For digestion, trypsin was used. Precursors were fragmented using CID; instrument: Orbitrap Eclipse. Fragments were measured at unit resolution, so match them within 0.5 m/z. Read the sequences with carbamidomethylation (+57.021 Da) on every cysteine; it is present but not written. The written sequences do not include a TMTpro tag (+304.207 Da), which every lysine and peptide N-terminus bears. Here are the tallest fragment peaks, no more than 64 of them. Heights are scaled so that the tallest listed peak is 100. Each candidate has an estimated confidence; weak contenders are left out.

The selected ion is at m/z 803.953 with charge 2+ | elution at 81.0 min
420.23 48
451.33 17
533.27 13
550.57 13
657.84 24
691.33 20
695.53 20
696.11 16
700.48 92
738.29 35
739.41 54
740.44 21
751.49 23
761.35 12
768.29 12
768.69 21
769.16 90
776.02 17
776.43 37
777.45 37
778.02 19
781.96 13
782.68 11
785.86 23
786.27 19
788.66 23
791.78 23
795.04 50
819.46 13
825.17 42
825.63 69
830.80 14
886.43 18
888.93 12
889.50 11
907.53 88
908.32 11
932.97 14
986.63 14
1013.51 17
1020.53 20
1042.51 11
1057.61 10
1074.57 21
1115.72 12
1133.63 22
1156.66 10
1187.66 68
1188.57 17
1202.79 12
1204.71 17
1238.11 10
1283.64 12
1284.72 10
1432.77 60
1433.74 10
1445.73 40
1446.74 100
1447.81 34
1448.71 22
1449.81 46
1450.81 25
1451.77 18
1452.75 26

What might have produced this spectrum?
DLSTADLIALDR
Est. probability: 99%
Lower-ranked matches: none close

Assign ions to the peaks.
  420.23 b1
  533.27 b2
  700.48 y6
  795.04 prec-H2O^2+
  886.43 y8
  889.50 b6-H2O
  907.53 b6
  1020.53 b7
  1074.57 y10
  1115.72 b8-H2O
  1133.63 b8
  1187.66 y11
  1188.57 y11 13C
  1204.71 b9
  1432.77 b11
  1433.74 b11 13C

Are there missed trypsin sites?
Count: 0.